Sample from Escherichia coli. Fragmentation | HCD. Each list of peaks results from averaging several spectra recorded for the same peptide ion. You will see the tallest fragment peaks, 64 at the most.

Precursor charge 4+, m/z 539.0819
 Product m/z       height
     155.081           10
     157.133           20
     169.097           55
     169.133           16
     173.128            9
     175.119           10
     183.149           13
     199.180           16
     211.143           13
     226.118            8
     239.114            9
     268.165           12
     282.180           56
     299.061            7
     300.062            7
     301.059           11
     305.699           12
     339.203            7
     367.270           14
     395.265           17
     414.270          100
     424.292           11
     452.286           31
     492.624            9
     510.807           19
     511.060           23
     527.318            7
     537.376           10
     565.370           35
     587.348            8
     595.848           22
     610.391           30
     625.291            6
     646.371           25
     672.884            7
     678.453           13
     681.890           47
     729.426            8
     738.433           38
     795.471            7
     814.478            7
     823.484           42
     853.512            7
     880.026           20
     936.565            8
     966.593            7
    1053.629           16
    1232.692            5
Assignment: IPALLGILATHSLDKPVPGLK
Reliability: 0.99
Modifications: none; Matched intensity: 83%; Bond coverage: 15 of 20; Residues whose order the peaks leave open: D14-K15, P16-V17, P18-K21
Fragment ions: 155.08: int. PG; 169.10: int. PA; 183.15: a(2); 211.14: b(2); 239.11: int. TH; 268.17: int. PGL; 282.18: b(3); 305.70: y(6)^2; 367.27: a(4); 395.27: b(4); 414.27: y(4); 452.29: int. PALLG; 492.62: y(14)^3; 510.81: y(20)^4; 511.06: y(20)^4 iso1; 527.32: y(10)^2; 537.38: a(6); 565.37: b(6); 595.85: y(11)^2; 610.39: y(6); 646.37: y(12)^2; 672.88: y(13)-H2O^2; 678.45: b(7); 681.89: y(13)^2; 729.43: y(14)-H2O^2; 738.43: y(14)^2; 814.48: y(16)-H2O^2; 823.48: y(16)^2; 853.51: y(8); 880.03: y(17)^2; 936.57: y(18)^2; 966.59: y(9); 1053.63: y(10)